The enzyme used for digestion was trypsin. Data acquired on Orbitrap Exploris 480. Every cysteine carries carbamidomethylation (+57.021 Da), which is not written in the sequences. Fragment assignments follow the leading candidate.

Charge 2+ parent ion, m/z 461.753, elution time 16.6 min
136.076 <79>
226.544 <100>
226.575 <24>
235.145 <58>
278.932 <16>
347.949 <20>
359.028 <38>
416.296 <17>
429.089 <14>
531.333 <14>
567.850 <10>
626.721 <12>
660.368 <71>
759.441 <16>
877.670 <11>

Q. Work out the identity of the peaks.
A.
416.296: y(3)+ +KIR
531.333: y(4)+ +D
660.368: y(5)+ +E
759.441: y(6)+ +V
235.145: a(2)+
136.076: imm(Y)

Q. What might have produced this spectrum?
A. YVEDKIR, probability 99%